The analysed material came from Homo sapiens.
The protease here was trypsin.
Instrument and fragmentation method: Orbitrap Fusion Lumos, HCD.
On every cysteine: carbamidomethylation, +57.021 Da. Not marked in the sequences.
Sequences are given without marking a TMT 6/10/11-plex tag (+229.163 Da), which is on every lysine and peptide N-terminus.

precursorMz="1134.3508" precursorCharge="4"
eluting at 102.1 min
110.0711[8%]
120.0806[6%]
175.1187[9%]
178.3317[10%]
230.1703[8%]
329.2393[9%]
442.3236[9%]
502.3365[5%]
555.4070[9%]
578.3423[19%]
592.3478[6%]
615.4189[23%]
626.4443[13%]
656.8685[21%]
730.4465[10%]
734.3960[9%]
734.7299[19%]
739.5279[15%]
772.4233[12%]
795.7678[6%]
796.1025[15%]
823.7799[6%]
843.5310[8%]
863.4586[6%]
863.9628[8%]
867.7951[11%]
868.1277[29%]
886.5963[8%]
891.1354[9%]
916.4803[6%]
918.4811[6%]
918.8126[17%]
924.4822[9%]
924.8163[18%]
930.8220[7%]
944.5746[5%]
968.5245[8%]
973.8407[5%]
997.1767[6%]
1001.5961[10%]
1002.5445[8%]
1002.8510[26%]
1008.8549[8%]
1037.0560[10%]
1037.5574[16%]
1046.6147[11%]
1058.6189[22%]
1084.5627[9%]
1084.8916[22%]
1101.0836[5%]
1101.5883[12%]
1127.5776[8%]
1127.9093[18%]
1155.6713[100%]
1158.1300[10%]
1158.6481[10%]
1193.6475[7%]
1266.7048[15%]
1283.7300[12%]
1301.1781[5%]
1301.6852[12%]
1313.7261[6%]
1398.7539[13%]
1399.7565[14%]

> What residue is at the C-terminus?
Arginine (R).

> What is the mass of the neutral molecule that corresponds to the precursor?
Neutral mass = 4 × (m/z − 1.00728) = 4533.374 Da.

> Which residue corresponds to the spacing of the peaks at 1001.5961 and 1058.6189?
The gap is 57.0228, which matches glycine (G), residue mass 57.0215.

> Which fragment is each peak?
175.1187 y1 +R; 502.3365 y4 +TLI; 615.4189 y5 +L; 730.4465 y6 +D; 843.5310 y7 +L; 944.5746 y8 +T; 1001.5961 y9 +G; 1058.6189 y10 +G; 1155.6713 y11 +P; 578.3423 y11²⁺; 1283.7300 y12 +Q; 1398.7539 y13 +D; 329.2393 b1 +V; 442.3236 b2 +L; 555.4070 b3 +L; 626.4443 b4 +A; 739.5279 b5 +L; 886.5963 b6 +F; 1046.6147 b7 +C; 592.3478 b8²⁺ +H; 656.8685 b9²⁺ +E; 863.4586 b12²⁺ +PCR; 968.5245 b14²⁺ +PL; 1037.0560 b15²⁺ +H; 1101.0836 b16²⁺ +Q; 734.3960 b16³⁺; 795.7678 b18³⁺ +LA; 1301.1781 b20²⁺ +TD; 867.7951 b20³⁺; 1084.5627 b26³⁺; 1266.7048 y12-NH3; 110.0711 imm(H); 120.0806 imm(F); 230.1703 cleaved tag; 734.7299 b16³⁺ M+1; 796.1025 b18³⁺ M+1; 863.9628 b12²⁺ M+1; 868.1277 b20³⁺ M+1; 1037.5574 b15²⁺ M+1; 1084.8916 b26³⁺ M+1; 1101.5883 b16²⁺ M+1; 1301.6852 b20²⁺ M+1; 1399.7565 y13 M+1

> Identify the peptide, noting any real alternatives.
VLLALFCHEPCRPLHQLATDSTFSLDQPGGTLDLTLIR
Reliability: 99%

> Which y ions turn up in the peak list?
y1, y4, y5, y6, y7, y8, y9, y10, y11, y12 and y13.

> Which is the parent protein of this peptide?
Transcription intermediary factor 1-beta (TRIM28, Q13263), residues 707 to 744.

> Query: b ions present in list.
b1, b2, b3, b4, b5, b6, b7, b8, b9, b12, b14, b15, b16, b18, b20 and b26.

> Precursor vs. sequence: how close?
The m/z calculates to 1134.3502, so the error is +0.6 ppm.